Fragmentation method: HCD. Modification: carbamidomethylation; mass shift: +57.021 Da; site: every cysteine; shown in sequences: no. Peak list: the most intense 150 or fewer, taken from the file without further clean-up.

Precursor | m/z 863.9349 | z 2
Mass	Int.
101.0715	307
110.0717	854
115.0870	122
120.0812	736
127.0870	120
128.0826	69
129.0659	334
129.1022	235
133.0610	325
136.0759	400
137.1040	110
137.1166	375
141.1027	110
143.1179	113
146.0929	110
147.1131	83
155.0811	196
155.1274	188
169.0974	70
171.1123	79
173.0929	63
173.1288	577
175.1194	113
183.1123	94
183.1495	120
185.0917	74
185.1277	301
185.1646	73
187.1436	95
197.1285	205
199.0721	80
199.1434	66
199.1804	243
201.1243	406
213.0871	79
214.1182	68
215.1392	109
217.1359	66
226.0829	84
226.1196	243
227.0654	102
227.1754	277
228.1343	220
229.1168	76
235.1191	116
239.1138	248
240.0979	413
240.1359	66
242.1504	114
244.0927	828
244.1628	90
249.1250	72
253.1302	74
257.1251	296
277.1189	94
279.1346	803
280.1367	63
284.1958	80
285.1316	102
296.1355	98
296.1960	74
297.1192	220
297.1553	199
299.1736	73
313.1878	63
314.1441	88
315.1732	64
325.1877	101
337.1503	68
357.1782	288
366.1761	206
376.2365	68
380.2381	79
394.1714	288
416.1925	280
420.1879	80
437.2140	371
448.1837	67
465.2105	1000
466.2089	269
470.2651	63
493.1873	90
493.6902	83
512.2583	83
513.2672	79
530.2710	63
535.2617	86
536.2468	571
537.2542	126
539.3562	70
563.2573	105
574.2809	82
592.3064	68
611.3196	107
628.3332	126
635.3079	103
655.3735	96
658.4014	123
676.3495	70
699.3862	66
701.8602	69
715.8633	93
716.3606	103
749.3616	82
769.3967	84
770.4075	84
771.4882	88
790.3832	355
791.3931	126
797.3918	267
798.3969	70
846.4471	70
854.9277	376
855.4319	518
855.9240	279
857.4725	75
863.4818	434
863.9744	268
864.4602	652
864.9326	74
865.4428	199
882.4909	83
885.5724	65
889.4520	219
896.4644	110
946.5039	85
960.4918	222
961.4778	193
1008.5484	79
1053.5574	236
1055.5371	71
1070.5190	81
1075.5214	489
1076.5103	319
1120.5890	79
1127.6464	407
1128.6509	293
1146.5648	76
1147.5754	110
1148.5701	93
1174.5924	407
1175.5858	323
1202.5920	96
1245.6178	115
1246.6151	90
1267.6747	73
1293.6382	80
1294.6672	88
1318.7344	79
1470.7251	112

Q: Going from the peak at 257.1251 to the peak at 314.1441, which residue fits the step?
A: The residue mass of glycine (G) is 57.0215, which matches the gap of 57.0190.

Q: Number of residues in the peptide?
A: 16 residues.

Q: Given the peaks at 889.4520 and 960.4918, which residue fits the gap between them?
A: The gap comes to 71.0398. The residue that fits is alanine (A), residue mass 71.0371.

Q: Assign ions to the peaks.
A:
101.0715	a1
110.0717	immonium H
120.0812	immonium F
127.0870	int GP-CO
136.0759	immonium Y
141.1027	int PA-CO
143.1179	int AV-CO
155.0811	int GP
169.0974	int PA
171.1123	int AV
214.1182	int VN
226.1196	int GPA
228.1343	int NI
235.1191	int HP
239.1138	b2-H2O
240.0979	b2-NH3
242.1504	int AAV
257.1251	b2
279.1346	y2
280.1367	y2 isotope
285.1316	int FH
296.1355	b3-H2O
297.1192	b3-NH3
297.1553	int GPAA
314.1441	b3
357.1782	int AAVD
394.1714	b4-NH3
416.1925	y3
465.2105	b5-NH3
512.2583	int NIFH
535.2617	b6-H2O
536.2468	b6-NH3
537.2542	b6-NH3 isotope
563.2573	y4
635.3079	b7-NH3
676.3495	y5
715.8633	b14-H2O++
716.3606	b14-NH3++
749.3616	b8-H2O
790.3832	y6
791.3931	y6 isotope
854.9277	precursor-H2O++
855.4319	precursor-NH3++
889.4520	y7
960.4918	y8
1075.5214	y9
1146.5648	b12-H2O
1147.5754	b12-NH3
1148.5701	b12-NH3 isotope
1174.5924	y10
1175.5858	y10 isotope
1245.6178	y11
1246.6151	y11 isotope
1293.6382	b13-H2O
1470.7251	y14

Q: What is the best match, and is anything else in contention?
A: QQGPAAVDAVNIFHPY (near certain)